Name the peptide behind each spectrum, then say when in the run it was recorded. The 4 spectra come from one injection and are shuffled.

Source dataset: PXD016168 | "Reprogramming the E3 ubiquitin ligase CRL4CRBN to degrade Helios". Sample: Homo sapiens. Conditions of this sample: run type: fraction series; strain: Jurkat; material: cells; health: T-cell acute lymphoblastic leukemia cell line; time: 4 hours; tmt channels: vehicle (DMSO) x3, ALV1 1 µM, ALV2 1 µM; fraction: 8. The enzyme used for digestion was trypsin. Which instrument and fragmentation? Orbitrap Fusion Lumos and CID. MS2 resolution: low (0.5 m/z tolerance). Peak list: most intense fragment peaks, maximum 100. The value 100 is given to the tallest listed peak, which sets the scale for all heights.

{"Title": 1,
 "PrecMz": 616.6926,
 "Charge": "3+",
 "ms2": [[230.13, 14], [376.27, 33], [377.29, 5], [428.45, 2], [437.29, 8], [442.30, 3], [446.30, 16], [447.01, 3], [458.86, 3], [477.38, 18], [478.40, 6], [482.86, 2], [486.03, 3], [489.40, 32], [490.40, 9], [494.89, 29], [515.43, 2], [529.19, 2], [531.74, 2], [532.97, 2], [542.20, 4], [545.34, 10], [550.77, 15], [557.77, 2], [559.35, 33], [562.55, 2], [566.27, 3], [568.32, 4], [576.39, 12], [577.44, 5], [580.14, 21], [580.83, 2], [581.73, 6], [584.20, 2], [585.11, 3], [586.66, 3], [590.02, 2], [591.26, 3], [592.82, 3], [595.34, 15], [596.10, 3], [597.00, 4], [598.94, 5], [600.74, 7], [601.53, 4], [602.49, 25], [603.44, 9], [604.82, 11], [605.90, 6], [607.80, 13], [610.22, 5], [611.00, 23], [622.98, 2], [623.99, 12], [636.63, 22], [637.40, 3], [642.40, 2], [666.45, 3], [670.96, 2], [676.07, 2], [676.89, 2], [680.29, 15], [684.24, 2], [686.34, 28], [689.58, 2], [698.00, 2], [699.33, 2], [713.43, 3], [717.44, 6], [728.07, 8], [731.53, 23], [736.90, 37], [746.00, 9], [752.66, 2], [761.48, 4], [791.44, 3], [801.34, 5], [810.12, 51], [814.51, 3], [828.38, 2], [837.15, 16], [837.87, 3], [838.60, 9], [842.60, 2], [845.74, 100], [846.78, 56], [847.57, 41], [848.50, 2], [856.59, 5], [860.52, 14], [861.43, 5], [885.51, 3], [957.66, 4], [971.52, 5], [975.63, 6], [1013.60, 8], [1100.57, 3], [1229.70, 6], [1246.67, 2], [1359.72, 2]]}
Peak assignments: y1 +K(+229.16) (376.27), y2 +I (489.40), y3 +I (602.49), y4 +E (731.53), y5 +E (860.52), y6 +D (975.63), y10 2+ (761.48), b4 (717.44), b5 2+ +R (437.29), b6 2+ +D (494.89), b7 2+ +E (559.35), b8 +E (1246.67), b8 2+ (623.99), b9 +I (1359.72), b10 2+ +I (736.90), b6-NH3 (971.52), b7-NH3 (1100.57), b7-NH3 2+ or b7-H2O 2+ (550.77), b9 2+ or y9 2+ (680.29), prec-H2O 3+ (611.00), y1 iso1 (377.29), y5 iso1 (861.43)
Sequences that fit:
* (+229.16)-PYLNRDEEIIK(+229.16) (almost certain, 99%)
RT (min): 79.8

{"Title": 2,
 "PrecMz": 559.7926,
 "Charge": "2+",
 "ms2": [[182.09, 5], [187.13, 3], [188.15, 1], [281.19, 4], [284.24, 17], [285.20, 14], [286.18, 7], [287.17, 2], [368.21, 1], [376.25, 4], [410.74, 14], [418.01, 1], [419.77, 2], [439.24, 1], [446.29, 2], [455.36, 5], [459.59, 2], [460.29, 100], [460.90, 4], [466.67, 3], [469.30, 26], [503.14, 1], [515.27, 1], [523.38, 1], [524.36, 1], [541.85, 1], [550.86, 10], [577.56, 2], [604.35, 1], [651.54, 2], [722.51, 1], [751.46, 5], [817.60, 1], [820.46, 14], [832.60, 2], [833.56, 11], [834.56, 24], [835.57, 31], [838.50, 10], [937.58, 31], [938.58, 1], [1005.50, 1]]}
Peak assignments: y1 +Y (182.09), y2 +V (281.19), y3 +S (368.21), b4 (751.46), b5 +S (838.50), b6 +V (937.58), b5-H2O (820.46), prec-H2O 2+ (550.86), b6 iso1 (938.58)
Sequences that fit:
* (+229.16)-LTC(+57.02)FSVY (almost certain, 98%)
RT (min): 151.6

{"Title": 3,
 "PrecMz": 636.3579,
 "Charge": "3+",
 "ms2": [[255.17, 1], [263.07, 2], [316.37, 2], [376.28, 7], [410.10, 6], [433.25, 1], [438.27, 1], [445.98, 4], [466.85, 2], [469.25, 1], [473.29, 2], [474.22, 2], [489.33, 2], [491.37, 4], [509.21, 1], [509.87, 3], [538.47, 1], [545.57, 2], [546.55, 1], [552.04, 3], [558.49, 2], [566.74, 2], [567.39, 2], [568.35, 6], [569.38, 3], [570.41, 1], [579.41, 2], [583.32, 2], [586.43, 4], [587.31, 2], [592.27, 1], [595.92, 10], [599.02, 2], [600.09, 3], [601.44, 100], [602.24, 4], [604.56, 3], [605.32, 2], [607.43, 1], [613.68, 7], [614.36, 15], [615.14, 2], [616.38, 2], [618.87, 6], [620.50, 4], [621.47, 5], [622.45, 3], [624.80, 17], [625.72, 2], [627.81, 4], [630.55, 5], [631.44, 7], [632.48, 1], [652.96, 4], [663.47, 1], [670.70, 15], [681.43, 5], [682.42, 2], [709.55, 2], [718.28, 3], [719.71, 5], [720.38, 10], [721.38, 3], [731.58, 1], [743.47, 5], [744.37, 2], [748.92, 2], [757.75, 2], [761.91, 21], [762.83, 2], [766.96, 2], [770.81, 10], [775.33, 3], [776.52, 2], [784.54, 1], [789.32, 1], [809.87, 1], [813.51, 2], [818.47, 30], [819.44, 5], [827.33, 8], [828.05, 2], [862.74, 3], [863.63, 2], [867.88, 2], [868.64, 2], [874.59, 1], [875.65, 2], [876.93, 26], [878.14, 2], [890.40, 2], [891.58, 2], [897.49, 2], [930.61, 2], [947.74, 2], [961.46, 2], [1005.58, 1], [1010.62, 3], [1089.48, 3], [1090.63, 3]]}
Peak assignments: y5 (568.35), y6 +I (681.43), y7 +H (818.47), b5 (743.47), b6 +F (890.40), b7 +A (961.46), b10 2+ +QHI (670.70), b11 2+ +V (720.38), b12 2+ +T (770.81), b14 2+ +IV (876.93), b12-NH3 2+ or b12-H2O 2+ (761.91), y5 iso1 (569.38), y6 iso1 (682.42), b5 iso1 (744.37), y7 iso1 (819.44), b6 iso1 (891.58)
Sequences that fit:
* (+229.16)-SPSELFAQHIVTIVH (almost certain, 99%)
RT (min): 146.8

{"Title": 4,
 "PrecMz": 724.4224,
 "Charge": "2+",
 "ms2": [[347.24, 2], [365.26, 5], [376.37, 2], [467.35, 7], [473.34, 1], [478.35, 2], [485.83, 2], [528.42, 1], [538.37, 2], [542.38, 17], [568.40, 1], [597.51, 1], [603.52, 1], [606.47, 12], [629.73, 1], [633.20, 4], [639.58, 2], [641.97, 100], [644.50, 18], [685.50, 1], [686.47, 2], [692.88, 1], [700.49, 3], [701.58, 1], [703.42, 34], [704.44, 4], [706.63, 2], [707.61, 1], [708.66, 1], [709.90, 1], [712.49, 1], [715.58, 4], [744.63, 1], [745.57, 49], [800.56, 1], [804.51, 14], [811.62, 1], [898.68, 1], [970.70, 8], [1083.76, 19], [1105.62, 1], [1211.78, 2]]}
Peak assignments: y3 +QAF (365.26), y4 +I (478.35), y5 +Q (606.47), y6 +P (703.42), y7 +T (804.51), b4 (644.50), b5 +T (745.57), b7 +PQ (970.70), b8 +I (1083.76), b9 +Q (1211.78), y3-H2O (347.24), y6-NH3 (686.47), prec-H2O 2+ (715.58), y6 iso1 (704.44)
Sequences that fit:
* (+229.16)-ISTITPQIQAF (almost certain, 99%)
RT (min): 184.9